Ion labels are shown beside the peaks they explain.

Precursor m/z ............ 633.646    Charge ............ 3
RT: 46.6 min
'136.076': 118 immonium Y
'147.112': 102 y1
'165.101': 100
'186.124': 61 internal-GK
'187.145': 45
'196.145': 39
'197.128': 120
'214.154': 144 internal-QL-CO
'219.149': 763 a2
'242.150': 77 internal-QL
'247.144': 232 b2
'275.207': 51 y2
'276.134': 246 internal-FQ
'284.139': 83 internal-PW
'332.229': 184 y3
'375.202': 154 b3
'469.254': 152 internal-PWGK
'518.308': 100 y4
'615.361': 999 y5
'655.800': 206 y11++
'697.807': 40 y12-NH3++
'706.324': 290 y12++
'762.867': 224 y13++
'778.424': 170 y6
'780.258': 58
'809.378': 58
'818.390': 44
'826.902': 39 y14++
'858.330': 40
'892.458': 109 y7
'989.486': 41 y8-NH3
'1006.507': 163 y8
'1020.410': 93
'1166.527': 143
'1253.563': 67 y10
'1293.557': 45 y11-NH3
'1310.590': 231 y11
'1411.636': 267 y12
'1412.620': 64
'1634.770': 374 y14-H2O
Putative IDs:
1) VFQLTGSC(+57.02)NNYPWGKK (confidence 99%)
Modified residues: carbamidomethylation on C8 | Molecular formula: C86H127N23O24S | Backbone bonds with an ion: 13 of 15 | Source protein: Mannose-6-phosphate isomerase (SMACR_09165, A0A8S8ZWY9) | Protein positions: 9-24 | Order not fixed by the main ion series: V1-F2, S7-C8

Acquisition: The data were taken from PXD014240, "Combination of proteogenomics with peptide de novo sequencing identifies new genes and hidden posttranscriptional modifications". Sample from Sordaria macrospora. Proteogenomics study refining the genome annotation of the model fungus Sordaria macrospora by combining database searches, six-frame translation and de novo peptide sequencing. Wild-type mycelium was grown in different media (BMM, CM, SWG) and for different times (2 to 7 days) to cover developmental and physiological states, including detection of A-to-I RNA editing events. Enzymatic digestion was performed using trypsin.